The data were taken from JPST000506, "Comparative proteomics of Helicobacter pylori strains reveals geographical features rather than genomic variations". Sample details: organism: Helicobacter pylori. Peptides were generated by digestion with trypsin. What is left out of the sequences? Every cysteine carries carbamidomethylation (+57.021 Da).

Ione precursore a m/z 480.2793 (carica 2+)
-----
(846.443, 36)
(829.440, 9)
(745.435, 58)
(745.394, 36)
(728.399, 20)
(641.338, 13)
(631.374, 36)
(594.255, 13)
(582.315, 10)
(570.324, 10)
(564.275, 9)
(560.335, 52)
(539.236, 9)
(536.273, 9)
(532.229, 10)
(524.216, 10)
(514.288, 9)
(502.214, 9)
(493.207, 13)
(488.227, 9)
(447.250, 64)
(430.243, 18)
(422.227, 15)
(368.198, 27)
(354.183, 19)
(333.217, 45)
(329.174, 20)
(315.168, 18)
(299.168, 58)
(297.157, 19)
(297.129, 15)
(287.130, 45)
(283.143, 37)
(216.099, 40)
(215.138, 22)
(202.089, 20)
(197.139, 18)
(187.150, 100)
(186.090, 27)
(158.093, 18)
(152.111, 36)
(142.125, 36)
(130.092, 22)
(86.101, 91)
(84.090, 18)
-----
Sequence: LTNAINSVK 0.99
Calculated mass: 958.5447 Da; Explained intensity: 31%; Cleavages seen: 5 of 8; Organism: Helicobacter pylori; Precursor neutral mass: 958.544 Da
Peak annotations: 215.138 b2, 299.168 NAI internal, 329.174 b3, 333.217 y3, 447.250 y4, 560.335 y5, 631.374 y6, 728.399 y7-NH3, 745.435 y7, 829.440 y8-NH3